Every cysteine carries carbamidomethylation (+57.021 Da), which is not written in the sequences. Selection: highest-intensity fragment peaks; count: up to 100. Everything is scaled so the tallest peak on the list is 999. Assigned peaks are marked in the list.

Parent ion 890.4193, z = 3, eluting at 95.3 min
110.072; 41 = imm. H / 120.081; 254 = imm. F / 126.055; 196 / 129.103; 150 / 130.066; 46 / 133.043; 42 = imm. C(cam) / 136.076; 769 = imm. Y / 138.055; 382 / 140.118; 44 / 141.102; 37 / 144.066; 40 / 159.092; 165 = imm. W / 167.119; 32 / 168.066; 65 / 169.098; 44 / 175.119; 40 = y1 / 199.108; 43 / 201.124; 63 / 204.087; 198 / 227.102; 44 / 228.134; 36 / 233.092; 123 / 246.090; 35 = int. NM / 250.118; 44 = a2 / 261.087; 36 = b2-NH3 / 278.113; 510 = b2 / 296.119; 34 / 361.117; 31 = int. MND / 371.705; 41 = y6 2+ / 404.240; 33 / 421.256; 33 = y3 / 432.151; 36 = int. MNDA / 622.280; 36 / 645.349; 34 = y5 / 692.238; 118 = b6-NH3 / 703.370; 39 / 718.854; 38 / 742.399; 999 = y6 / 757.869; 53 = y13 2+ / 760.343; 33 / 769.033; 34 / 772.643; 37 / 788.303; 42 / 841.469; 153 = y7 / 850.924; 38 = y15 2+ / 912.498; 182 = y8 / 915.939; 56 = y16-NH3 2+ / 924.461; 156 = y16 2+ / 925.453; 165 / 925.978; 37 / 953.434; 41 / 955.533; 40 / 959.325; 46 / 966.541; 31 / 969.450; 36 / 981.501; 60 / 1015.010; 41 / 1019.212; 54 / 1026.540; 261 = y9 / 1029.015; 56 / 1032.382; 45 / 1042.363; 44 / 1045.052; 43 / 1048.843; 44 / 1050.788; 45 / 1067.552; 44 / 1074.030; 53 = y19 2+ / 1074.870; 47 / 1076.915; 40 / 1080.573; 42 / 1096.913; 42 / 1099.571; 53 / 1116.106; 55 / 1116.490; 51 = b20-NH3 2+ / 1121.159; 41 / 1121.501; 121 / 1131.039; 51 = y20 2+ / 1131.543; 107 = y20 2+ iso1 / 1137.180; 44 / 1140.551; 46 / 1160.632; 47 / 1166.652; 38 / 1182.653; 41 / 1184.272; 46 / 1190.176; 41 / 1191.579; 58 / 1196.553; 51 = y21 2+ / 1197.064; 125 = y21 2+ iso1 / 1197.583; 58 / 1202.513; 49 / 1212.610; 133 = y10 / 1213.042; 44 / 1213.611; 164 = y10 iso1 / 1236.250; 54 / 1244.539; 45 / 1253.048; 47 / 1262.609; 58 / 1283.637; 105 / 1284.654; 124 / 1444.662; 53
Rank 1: YNMNDAIFSVACAWNAVPSHVFR
Probability: 99%
PTMs: only the fixed ones; Theoretical neutral mass: 2668.2315 Da; Share of listed intensity explained: 54%; Protein: Jerky protein homolog (JRK, O75564); Protein positions: 357-379; Precursor neutral mass: 2668.236 Da; Order not fixed by the main ion series: Y1-N2, D5-I7, S9-V10, A11-A13, S19-H20, V21-F22

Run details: The sample comes from Homo sapiens. Tryptic digests of Jurkat lysates; K-GG peptide immunoprecipitation with crosslinked antibody; offline basic reversed-phase fractionation (8 fractions) for SILAC samples; LC-MS/MS on Q Exactive. Recorded for this sample: strain: Jurkat; extract: K-GG peptide immunoprecipitation; method: SILAC triple labelling (light/medium/heavy), basic reversed-phase fractionation; fraction: basic reversed-phase fraction 5. Peptides were generated by digestion with trypsin. Precursor fragmentation: HCD.